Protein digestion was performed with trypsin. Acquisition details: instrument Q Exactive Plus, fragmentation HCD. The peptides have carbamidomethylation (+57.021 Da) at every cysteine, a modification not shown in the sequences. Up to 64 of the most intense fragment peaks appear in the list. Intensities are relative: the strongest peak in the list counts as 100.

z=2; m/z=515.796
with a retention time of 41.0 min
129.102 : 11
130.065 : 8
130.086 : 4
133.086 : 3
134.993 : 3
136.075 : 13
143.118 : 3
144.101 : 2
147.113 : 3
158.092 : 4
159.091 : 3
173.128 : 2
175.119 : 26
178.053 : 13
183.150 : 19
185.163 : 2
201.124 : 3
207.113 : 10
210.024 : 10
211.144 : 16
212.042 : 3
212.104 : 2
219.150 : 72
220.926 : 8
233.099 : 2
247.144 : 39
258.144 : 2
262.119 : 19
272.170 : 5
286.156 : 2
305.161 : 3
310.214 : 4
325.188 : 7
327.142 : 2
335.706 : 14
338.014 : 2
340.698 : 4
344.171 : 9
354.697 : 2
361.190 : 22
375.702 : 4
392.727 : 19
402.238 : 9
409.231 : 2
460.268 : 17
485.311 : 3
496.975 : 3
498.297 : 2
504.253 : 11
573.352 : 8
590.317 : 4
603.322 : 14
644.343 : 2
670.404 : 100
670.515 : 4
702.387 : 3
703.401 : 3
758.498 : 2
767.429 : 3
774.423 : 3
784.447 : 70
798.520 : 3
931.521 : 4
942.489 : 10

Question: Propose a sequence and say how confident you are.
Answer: VFNPIVWR (confidence 0.99)

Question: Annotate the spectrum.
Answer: 219.150 is a2+, 784.447 is y6+, 247.144 is b2+, 175.119 is y1+, 361.190 is b3+, 183.150 is int. PI-CO, 262.119 is int. FN, 392.727 is y6++, 460.268 is y3+, 211.144 is int. PI, 335.706 is y5++, 344.171 is y2-NH3+, 573.352 is y4+, 325.188 is int. NPI, 310.214 is int. PIV, 931.521 is y7+, 158.092 is y1-NH3+, 767.429 is y6-NH3+, 159.091 is W immonium, 286.156 is int. VW, 212.104 is int. NP

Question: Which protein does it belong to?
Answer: Pyruvate dehydrogenase E1 component subunit beta, mitochondrial (pdhB, Q86HX0), residues 134 to 141.

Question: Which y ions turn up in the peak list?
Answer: y1, y3, y4, y5, y6 and y7.

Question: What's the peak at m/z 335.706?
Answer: The signal at m/z 335.706 is annotated y5++: the last 5 residues (PIVWR), charge 2+.

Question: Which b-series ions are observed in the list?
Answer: b2 and b3.